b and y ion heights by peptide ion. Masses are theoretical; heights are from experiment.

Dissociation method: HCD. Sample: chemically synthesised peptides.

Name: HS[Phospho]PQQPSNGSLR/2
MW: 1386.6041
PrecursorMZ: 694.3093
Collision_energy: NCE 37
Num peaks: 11
175.119 160 y_1
288.203 30 y_2
305.065 549 b_2
530.176 70 b_4
546.299 50 y_5
633.331 40 y_6
658.234 80 b_5
730.384 819 y_7
858.443 250 y_8
986.501 120 y_9
1083.554 999 y_10

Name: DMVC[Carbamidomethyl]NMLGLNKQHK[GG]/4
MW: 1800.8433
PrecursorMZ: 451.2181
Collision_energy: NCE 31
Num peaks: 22
131.081 30 y_1^2
247.075 589 b_2
261.156 509 y_1
346.143 170 b_3
384.709 200 y_5^2
398.215 280 y_2
441.251 679 y_6^2
469.762 999 y_7^2
486.243 100 y_11^3
506.174 80 b_4
526.304 589 y_8^2
591.824 330 y_9^2
620.217 230 b_5
648.846 380 y_10^2
654.368 230 y_4
728.861 460 y_11^2
751.257 160 b_6
768.411 380 y_5
881.495 120 y_6
938.517 290 y_7
1051.601 130 y_8
1182.641 50 y_9

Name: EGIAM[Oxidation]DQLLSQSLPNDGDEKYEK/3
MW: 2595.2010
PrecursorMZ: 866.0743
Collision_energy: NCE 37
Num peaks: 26
147.113 130 y_1
187.071 270 b_2
276.155 90 y_2
284.160 20 y_4^2
300.155 140 b_3
371.193 60 b_4
434.706 20 y_7^2
439.219 250 y_3
518.228 60 b_5
567.314 250 y_4
597.767 280 y_10^2
633.255 60 b_6
654.309 50 y_11^2
696.356 260 y_5
761.313 170 b_7
811.383 80 y_6
868.405 330 y_7
874.398 230 b_8
983.432 190 y_8
987.482 70 b_9
1074.514 20 b_10
1097.475 190 y_9
1194.527 999 y_10
1307.611 90 y_11
1394.643 90 y_12
1609.734 60 y_14

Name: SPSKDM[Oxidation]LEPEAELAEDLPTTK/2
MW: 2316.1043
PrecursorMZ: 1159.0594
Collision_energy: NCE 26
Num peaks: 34
248.160 42 y_2
400.219 155 b_4
446.261 661 y_4
515.246 127 b_5
559.345 380 y_5
662.281 84 b_6
674.372 141 y_6
722.337 28 b_13^2
775.365 225 b_7
803.415 56 y_7
874.452 127 y_8
879.891 70 b_16^2
904.408 746 b_8
987.536 98 y_9
1023.501 155 y_18^2
1067.017 239 y_19^2
1086.007 70 b_20^2
1115.543 42 y_20^2
1116.578 84 y_10
1130.503 42 b_10
1187.615 98 y_11
1201.541 42 b_11
1316.658 42 y_12
1330.583 42 b_12
1413.711 999 y_13
1443.667 42 b_13
1514.704 28 b_14
1542.753 239 y_14
1643.747 42 b_15
1655.837 56 y_15
1758.774 183 b_16
1802.873 56 y_16
1871.858 197 b_17
1917.900 84 y_17

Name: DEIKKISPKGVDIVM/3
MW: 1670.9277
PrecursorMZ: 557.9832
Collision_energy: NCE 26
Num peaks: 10
150.058 420 y_1
245.077 30 b_2
249.127 80 y_2
598.356 30 b_11^2
614.351 10 b_5
655.869 100 b_12^2
712.411 999 b_13^2
727.435 20 b_6
761.946 779 b_14^2
814.467 20 b_7

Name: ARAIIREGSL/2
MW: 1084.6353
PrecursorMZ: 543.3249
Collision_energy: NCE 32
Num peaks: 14
132.102 266 y_1
219.134 266 y_2
228.146 266 b_2
341.230 266 b_6^2
405.751 200 b_7^2
412.267 200 b_4
434.262 67 b_8^2
477.778 266 b_9^2
507.806 133 y_9^2
525.351 266 b_5
561.299 266 y_5
674.383 400 y_6
787.467 333 y_7
858.504 999 y_8

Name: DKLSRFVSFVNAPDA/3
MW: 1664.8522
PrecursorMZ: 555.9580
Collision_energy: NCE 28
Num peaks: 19
205.082 90 y_2
244.129 20 b_2
302.135 999 y_3
357.213 10 b_3
373.172 90 y_4
467.261 30 b_8^2
487.215 10 y_5
540.795 220 b_9^2
590.330 260 b_10^2
647.351 699 b_11^2
682.870 689 b_12^2
731.396 30 b_13^2
747.415 10 b_6
788.910 100 b_14^2
846.483 60 b_7
933.515 30 b_8
1080.584 50 b_9
1179.652 30 b_10
1364.732 10 b_12

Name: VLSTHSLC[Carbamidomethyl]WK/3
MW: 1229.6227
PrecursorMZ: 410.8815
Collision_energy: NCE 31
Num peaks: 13
147.113 300 y_1
213.160 150 b_2
333.192 280 y_2
415.703 999 y_6^2
466.226 240 y_7^2
493.223 270 y_3
509.742 769 y_8^2
566.284 400 y_9^2
606.307 180 y_4
693.339 839 y_5
830.398 310 y_6
931.445 80 y_7
1018.477 40 y_8

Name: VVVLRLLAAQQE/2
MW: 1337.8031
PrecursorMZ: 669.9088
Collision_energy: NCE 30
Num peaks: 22
148.060 160 y_1
199.144 450 b_2
276.119 649 y_2
298.213 180 b_3
397.287 20 b_7^2
404.178 170 y_3
432.805 30 b_8^2
468.324 60 b_9^2
475.215 80 y_4
532.353 20 b_10^2
546.252 130 y_5
567.398 150 b_5
596.382 80 b_11^2
680.482 140 b_6
793.566 999 b_7
864.603 879 b_8
928.521 100 y_8
935.640 769 b_9
1041.605 150 y_9
1063.699 879 b_10
1140.674 220 y_10
1191.757 40 b_11

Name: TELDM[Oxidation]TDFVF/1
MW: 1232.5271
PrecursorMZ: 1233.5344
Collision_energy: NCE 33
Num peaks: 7
231.098 789 b_2
344.182 280 b_3
459.209 809 b_4
606.244 460 b_5
707.292 430 b_6
822.319 999 b_7
969.387 190 b_8